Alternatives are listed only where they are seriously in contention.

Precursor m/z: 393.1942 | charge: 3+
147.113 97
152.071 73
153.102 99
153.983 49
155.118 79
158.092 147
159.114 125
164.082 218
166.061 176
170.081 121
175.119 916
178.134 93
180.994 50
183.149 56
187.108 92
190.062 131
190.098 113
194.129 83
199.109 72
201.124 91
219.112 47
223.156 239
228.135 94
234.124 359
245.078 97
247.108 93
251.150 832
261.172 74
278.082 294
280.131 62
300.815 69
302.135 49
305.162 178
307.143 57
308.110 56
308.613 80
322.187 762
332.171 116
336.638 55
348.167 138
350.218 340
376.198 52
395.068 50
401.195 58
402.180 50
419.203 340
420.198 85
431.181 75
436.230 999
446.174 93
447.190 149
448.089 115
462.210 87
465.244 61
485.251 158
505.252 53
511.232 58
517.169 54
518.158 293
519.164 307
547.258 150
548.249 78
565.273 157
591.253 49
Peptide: RSAEDELAMR, 0.55
Matched peaks:
* 175.12 = y(1)
* 158.09 = b(3)^2+
* 280.13 = b(5)^2+
* 401.20 = b(7)^2+
* 511.23 = y(9)^2+

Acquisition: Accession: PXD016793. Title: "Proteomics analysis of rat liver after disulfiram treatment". Sample origin: Rattus norvegicus. Sample conditions: strain: Sprague-Dawley; material: liver; treatment: none (standard diet alone); dose: 0 mg/kg body weight; medium: standard diet; time: 12 weeks. The proteins underwent trypsin digestion. Tandem mass spectra were obtained on Q Exactive by means of HCD fragmentation.